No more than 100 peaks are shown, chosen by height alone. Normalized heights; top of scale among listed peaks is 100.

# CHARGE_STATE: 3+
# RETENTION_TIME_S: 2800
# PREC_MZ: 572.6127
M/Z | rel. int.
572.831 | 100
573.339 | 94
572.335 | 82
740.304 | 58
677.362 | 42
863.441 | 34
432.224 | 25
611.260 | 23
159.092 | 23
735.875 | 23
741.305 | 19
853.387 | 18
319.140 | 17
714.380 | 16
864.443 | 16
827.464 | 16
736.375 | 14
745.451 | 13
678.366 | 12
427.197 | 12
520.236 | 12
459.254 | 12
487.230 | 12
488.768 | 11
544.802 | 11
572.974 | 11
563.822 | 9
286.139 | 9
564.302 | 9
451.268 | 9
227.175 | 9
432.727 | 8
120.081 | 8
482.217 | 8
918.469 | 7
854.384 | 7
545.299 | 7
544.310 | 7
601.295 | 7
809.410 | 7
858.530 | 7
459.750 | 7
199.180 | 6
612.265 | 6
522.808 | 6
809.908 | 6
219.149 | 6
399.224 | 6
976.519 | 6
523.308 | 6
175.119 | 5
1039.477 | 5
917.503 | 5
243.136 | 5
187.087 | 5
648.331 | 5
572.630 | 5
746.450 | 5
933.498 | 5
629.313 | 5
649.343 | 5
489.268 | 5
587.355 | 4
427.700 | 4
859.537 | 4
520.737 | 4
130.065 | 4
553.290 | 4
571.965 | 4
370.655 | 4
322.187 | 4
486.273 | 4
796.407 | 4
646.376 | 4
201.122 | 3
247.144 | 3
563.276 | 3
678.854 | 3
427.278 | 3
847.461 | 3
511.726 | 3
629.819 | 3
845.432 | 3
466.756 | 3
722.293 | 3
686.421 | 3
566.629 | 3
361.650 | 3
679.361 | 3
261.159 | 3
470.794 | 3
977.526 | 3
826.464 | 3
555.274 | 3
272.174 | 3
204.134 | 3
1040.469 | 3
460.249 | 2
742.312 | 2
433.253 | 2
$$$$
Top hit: HIVTPEWLEEC(cam)FR
Match confidence: 99%
Mods: carbamidomethylation on C11
Elemental formula: C78H114N20O22S
Calculated mass: 1714.8137 Da
Explained intensity: 39%
Bonds covered: 8 of 12
Precursor neutral mass: 1714.816 Da
Residues whose order the peaks leave open: H1-T4, P5-E6
Labelled peaks: 175.119 y1; 322.187 y2; 482.217 y3; 611.260 y4; 740.304 y5; 370.655 y5^2; 853.387 y6; 427.197 y6^2; 520.236 y7^2; 451.268 b4; 677.362 b6; 863.441 b7; 432.224 b7^2; 976.519 b8; 488.768 b8^2; 553.290 b9^2; 722.293 y5-H2O; 361.650 y5-H2O^2; 511.726 y7-NH3^2; 433.253 b4-H2O; 845.432 b7-H2O; 201.122 internal VT; 243.136 internal LE; 120.081 imm F; 159.092 imm W; 427.700 y6^2 isotope; 432.727 b7^2 isotope; 489.268 b8^2 isotope; 520.737 y7^2 isotope; 612.265 y4 isotope; 678.366 b6 isotope; 741.305 y5 isotope; 742.312 y5 2nd isotope; 854.384 y6 isotope; 864.443 b7 isotope; 977.526 b8 isotope

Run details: Fragmented using HCD. The sample consists of synthetic peptides.